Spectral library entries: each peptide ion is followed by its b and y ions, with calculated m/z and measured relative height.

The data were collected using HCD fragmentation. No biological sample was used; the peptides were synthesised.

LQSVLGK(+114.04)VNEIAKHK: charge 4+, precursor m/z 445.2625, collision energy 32
619.354,1000 = y10^2
675.896,680 = y11^2
483.304,590 = y4
242.150,550 = b2
590.844,510 = y9^2
284.172,500 = y2
839.473,400 = y7
469.775,330 = y8^2
938.542,300 = y8
596.388,260 = y5
147.113,250 = y1
725.430,240 = y6
329.182,220 = b3
412.267,180 = y3
840.494,180 = b7
420.240,170 = y7^2
428.250,140 = b4
394.231,80 = y9^3
450.933,80 = y11^3
420.751,60 = b7^2
298.698,50 = y5^2
544.646,40 = b14^3
768.946,40 = y13^2
1237.701,20 = y10

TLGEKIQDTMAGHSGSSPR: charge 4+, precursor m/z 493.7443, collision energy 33
590.289,1000 = y6
586.613,680 = y17^3
215.139,600 = b2
784.370,590 = y8
722.336,510 = y14^2
503.257,500 = y5
665.794,490 = y13^2
855.407,380 = y9
175.119,340 = y1
601.765,340 = y12^2
364.178,320 = y7^2
524.591,300 = y15^3
727.348,300 = y7
544.251,290 = y11^2
786.383,220 = y15^2
624.307,190 = y18^3
428.207,160 = y9^2
392.688,140 = y8^2
986.447,140 = y10
359.204,60 = y3
272.172,40 = y2

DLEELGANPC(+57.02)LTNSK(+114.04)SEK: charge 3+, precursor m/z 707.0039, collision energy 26
639.311,1000 = y10^2
760.362,730 = y13^2
229.118,530 = b2
816.904,530 = y14^2
1277.615,380 = y10
487.203,330 = b4
358.161,310 = b3
696.333,280 = y11^2
907.448,280 = y7
881.425,260 = y15^2
945.947,260 = y16^2
806.400,130 = y6
1020.532,130 = y8
600.288,110 = b5
692.357,90 = y5
731.851,80 = y12^2
363.187,60 = y3
1180.563,60 = y9
657.309,50 = b6
1391.658,50 = y11
147.113,40 = y1
454.228,40 = y7^2
728.346,40 = b7
276.155,30 = y2
590.785,30 = y9^2
605.325,30 = y4
842.389,20 = b8
1002.489,20 = y17^2

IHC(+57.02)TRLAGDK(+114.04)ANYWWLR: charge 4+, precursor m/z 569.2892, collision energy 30
474.282,1000 = y3
660.362,990 = y4
823.425,440 = y5
251.150,420 = b2
721.022,260 = y16^3
669.341,240 = b11^2
175.119,230 = y1
937.468,230 = y6
288.203,210 = y2
512.753,210 = b9^2
683.339,100 = y9^2
726.362,100 = b12^2
668.330,90 = b5
633.822,80 = b10^2
675.336,80 = y15^3
446.563,70 = b11^3
538.932,60 = b13^3
807.894,60 = b13^2
1008.505,60 = y7
411.181,50 = b3
412.216,50 = y5^2
484.577,50 = b12^3
330.684,40 = y4^2
852.451,40 = b7
1024.499,40 = b9
426.729,30 = b7^2
600.958,30 = b14^3
625.825,30 = y8^2
422.884,20 = b10^3
1012.500,20 = y15^2
334.668,10 = b5^2

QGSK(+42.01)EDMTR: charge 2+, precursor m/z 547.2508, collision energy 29
651.277,1000 = y5
522.234,730 = y4
407.207,390 = y3
276.167,230 = y2
908.414,210 = y7
411.195,200 = y6^2
965.436,180 = y8
175.119,170 = y1
821.382,140 = y6
454.711,130 = y7^2
273.119,120 = b3
186.087,80 = b2

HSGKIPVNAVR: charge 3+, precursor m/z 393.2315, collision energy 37
655.389,1000 = y6
459.267,954 = y4
225.098,677 = b2
558.336,569 = y5
175.119,539 = y1
410.215,246 = b4
345.224,231 = y3
328.198,138 = y6^2
274.187,92 = y2
282.120,77 = b3
310.679,77 = b6^2
262.153,62 = b5^2
523.299,62 = b5
768.473,62 = y7
477.298,46 = y9^2

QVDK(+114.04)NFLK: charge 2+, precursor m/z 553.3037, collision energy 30
147.113,1000 = y1
878.473,900 = y6
521.308,520 = y4
260.197,420 = y2
407.265,230 = y3
763.446,220 = y5
439.740,150 = y6^2
228.134,140 = b2
977.541,130 = y7
959.495,80 = b7
382.227,70 = y5^2
261.158,60 = y4^2
489.274,40 = y7^2
343.161,30 = b3

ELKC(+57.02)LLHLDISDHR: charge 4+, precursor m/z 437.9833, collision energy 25
312.178,1000 = y2
553.291,848 = y9^2
496.749,646 = y8^2
514.237,494 = y4
314.164,468 = y5^2
427.205,468 = y3
428.220,418 = y7^2
156.593,380 = y2^2
331.502,354 = y8^3
502.933,316 = y12^3
561.802,304 = b9^2
257.622,253 = y4^2
460.235,228 = y11^3
627.321,203 = y5
175.119,190 = y1
609.833,165 = y10^2
742.348,152 = y6
214.106,101 = y3^2
371.678,101 = y6^2
644.344,101 = b5
525.605,76 = b13^3
689.848,76 = y11^2
855.432,63 = y7
243.134,51 = b2
540.628,51 = y13^3
618.344,51 = b10^2
369.196,38 = y9^3
406.891,38 = y10^3
447.747,38 = b7^2
719.374,38 = b12^2
757.428,25 = b6

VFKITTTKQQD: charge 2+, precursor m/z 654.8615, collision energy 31
821.400,1000 = y7
531.793,920 = y9^2
934.484,730 = y8
488.323,630 = b4
605.327,340 = y10^2
1062.579,310 = y9
720.352,280 = y6
375.239,260 = b3
247.144,250 = b2
518.257,220 = y4
619.305,220 = y5
262.103,170 = y2
589.371,130 = b5
390.162,120 = y3
588.343,100 = b10^2
1047.620,90 = b9
919.561,80 = b8
690.419,70 = b6
791.466,30 = b7

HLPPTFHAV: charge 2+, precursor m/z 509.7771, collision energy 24
768.404,1000 = y7
251.150,760 = b2
451.238,140 = b8^2
415.719,110 = b7^2
384.706,50 = y7^2
693.372,40 = b6
671.351,30 = y6
326.182,20 = y3
881.488,20 = y8